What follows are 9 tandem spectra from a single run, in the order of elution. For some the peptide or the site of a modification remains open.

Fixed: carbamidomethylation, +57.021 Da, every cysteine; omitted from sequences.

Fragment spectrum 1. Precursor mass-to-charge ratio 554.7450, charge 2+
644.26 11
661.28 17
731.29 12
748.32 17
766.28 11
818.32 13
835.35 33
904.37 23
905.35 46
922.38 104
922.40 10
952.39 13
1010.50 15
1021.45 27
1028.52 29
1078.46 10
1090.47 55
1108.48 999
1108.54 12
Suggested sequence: SVSSSSY[+79.9663]RR
Confidence: secure
Could also be: none close
Explained peaks: 644.26 y4-NH3, 661.28 y4, 731.29 y5-NH3, 748.32 y5, 818.32 y6-NH3, 835.35 y6, 904.37 y7-H2O, 905.35 y7-NH3, 922.38 y7, 1021.45 y8, 1108.48 precursor

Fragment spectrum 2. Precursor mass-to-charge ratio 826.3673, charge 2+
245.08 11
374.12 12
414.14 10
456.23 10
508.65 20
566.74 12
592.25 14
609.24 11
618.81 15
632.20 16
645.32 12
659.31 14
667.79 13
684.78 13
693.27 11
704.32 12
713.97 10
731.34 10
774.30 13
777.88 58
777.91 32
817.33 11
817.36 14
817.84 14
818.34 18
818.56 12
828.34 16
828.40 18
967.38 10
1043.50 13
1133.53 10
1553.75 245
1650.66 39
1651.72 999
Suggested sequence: RVS[+79.9663]ADSQPFQHGDK
Confidence: probable
Could also be: none close
Explained peaks: 609.24 b5, 704.32 b13-H3PO4++, 731.34 y6, 817.36 precursor-H2O++, 817.84 precursor-NH3++, 828.40 y7, 1043.50 y9, 1651.72 precursor

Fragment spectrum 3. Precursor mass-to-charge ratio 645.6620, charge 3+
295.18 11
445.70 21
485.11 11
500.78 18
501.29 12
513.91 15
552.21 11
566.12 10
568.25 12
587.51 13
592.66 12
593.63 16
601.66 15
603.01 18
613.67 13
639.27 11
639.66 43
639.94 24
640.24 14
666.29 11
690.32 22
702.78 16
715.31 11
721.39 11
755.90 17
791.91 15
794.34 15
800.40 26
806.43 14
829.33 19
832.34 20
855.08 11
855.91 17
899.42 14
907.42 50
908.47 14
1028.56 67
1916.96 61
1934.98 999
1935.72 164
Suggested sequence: KPTS[+79.9663]PVKPIPQNTEYR
Confidence: probable
Could also be: none close
Explained peaks: 445.70 y7-NH3++, 639.66 precursor-H2O+++, 690.32 b6, 721.39 y12++, 755.90 y13-H3PO4++, 800.40 b7-H2O, 806.43 y14-H3PO4++, 907.42 y7, 1028.56 b9, 1934.98 precursor

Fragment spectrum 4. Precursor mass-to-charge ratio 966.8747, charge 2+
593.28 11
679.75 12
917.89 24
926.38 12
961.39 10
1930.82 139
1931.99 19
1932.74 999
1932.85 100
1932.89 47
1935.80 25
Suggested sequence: YLEHGEY[+79.9663]EGNLY[+79.9663]GTK
Confidence: uncertain
Could also be: YLEHGEY[+79.9663]EGNLYGT[+79.9663]K [outside chance]
The fragments leave the site open.
Explained peaks (best match): 917.89 precursor-H3PO4++, 961.39 y8, 1932.74 precursor

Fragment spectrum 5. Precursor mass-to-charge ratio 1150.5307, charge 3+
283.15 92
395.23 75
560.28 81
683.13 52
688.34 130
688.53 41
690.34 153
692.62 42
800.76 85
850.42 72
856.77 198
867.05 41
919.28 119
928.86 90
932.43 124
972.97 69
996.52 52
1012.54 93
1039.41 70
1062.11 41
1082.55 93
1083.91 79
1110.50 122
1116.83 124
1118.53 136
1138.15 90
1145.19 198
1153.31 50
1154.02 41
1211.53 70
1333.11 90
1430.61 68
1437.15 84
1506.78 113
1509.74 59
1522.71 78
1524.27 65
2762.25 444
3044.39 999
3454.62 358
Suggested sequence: EYIPGQPPLSQSSDSS[+79.9663]PTRNSEPAGLETPEAK
Confidence: outside chance
Could also be: EYIPGQPPLSQSSDSSPTRNS[+79.9663]EPAGLETPEAK [outside chance]; EYIPGQPPLSQSSDSSPT[+79.9663]RNSEPAGLETPEAK [outside chance]; EYIPGQPPLSQSSDSSPTRNSEPAGLET[+79.9663]PEAK [outside chance]
The fragments leave the site open.
Explained peaks (best match): 395.23 int(PPLS), 560.28 b5, 688.34 b6, 932.43 y17++, 1012.54 y10, 1082.55 b10, 1333.11 y25++, 1437.15 y27-NH3++, 1522.71 y29++, 2762.25 y26, 3044.39 y29

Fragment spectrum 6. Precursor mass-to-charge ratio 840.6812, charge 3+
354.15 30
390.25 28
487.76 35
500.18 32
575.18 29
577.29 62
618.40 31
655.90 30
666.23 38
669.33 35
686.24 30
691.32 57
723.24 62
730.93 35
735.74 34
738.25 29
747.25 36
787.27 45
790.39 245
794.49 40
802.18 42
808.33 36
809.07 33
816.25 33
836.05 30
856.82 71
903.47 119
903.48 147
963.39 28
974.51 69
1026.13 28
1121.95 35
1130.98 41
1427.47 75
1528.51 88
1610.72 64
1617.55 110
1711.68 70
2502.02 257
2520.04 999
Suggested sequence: EMEQNNGHY[+79.9663]FDTAIVNSDLDK
Confidence: probable
Could also be: none close
Explained peaks: 487.76 y9++, 500.18 b4-H2O, 669.33 y12++, 691.32 y6, 723.24 b11++, 790.39 y7, 856.82 b14-H2O++, 903.48 y8, 963.39 b16-H2O++, 974.51 y9, 1121.95 y19-NH3++, 1427.47 b11-H2O, 1528.51 b12-H2O, 1617.55 b13, 2520.04 precursor

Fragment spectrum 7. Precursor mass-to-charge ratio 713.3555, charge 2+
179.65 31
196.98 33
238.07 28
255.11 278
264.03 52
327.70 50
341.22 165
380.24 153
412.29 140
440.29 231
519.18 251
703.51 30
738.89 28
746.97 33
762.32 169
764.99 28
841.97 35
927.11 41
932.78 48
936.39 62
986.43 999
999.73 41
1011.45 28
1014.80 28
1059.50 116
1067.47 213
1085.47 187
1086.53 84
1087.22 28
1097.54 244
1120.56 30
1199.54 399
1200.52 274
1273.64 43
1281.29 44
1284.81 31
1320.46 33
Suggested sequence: ILNVPQELY[+79.9663]EK
Confidence: probable
Could also be: none close
Explained peaks: 341.22 b3, 412.29 a4, 440.29 b4, 519.18 y3, 986.43 y7, 1067.47 y8-H2O, 1085.47 y8, 1199.54 y9

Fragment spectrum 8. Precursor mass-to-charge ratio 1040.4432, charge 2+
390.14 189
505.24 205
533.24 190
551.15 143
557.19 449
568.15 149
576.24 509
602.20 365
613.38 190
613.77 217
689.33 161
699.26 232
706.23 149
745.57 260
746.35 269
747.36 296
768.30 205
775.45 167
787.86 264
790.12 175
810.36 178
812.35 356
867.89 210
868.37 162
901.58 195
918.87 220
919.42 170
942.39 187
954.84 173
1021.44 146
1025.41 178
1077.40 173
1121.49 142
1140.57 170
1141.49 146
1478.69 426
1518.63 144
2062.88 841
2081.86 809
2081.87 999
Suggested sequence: DEENNPLETEYGLSVY[+79.9663]K
Confidence: probable
Could also be: none close
Explained peaks: 390.14 y2, 576.24 y4, 602.20 b5, 689.33 y5, 699.26 b6, 746.35 y6, 787.86 y13-H2O++, 812.35 b7, 1021.44 y8-NH3, 1025.41 b9-NH3, 1121.49 y9-H2O, 1478.69 y12

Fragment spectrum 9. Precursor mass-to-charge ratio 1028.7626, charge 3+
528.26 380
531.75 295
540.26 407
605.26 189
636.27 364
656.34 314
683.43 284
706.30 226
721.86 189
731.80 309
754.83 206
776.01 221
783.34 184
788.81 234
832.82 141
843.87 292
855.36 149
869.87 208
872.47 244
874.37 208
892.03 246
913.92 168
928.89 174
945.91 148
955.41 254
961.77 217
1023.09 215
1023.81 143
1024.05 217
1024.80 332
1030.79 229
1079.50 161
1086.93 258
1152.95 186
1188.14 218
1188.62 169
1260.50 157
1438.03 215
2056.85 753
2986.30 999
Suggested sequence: DMPHPLAGSSSEEAVGGDST[+79.9663]PS[+79.9663]PDLLMAR
Confidence: uncertain
Could also be: DMPHPLAGSSSEEAVGGDS[+79.9663]TPS[+79.9663]PDLLMAR [outside chance]
The fragments leave the site open.
Explained peaks (best match): 531.75 b11-H2O++, 540.26 y9++, 605.26 b12++, 731.80 y12++, 754.83 b15++, 783.34 b16++, 788.81 y14++, 1023.09 precursor-NH3+++, 1079.50 y9, 1152.95 y22-H2O++, 1260.50 y10

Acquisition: Source species: Homo sapiens. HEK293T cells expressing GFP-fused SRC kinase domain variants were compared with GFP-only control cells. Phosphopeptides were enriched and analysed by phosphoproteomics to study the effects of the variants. Protease used: trypsin.